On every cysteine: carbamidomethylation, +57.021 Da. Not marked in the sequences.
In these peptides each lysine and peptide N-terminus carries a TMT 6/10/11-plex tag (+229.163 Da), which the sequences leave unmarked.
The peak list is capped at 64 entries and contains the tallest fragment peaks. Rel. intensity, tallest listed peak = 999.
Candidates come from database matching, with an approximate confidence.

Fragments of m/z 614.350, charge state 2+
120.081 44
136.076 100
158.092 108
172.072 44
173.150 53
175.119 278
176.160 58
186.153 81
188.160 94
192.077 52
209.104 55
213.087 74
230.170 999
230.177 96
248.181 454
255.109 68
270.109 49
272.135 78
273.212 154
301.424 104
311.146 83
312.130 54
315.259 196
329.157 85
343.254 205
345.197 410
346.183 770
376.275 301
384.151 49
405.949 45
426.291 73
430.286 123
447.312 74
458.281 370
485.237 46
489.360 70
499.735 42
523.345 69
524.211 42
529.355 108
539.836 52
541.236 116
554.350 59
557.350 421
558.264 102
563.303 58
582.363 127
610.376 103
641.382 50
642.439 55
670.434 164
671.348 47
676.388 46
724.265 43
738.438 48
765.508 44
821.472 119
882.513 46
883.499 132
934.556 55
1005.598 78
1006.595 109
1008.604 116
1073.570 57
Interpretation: DLVLPDGNR
Confidence: confident
PTMs: only the fixed ones; Chemical formula: C50[13C]4H91N14[15N]O17; Bond coverage: 6 of 8; Stretches of unproven order: P5-D6, G7-N8
Assignments: tag ion = 230.170 | y_3+ = 346.183 | b_3+ = 557.350 | b_1+ = 345.197 | b_2+ = 458.281 | y_1+ = 175.119 | b_4+ = 670.434 | y_8+ = 883.499 | a_2+ = 430.286 | y_5-NH3+ = 541.236 | a_3+ = 529.355 | y_1-NH3+ = 158.092 | y_5+ = 558.264 | y_3-NH3+ = 329.157 | y_2-NH3+ = 272.135 | a_4+ = 642.439 | internal PDGN = 384.151 | internal PDG = 270.109 | y_6+ = 671.348 | b_6+ = 882.513

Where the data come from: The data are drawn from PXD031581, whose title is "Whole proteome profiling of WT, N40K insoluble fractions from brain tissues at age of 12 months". The biological source of the sample is Mus musculus. Recorded for this sample: run type: fraction series; material: hippocampus; time: 12 months of age; extract: RIPA-insoluble fraction (8 M urea, 2% SDS); tmt mix: wild type and N40K transgenic; fraction: 36. Proteolytic enzyme: trypsin. The instrument in this experiment was Q Exactive HF; ions were fragmented by HCD.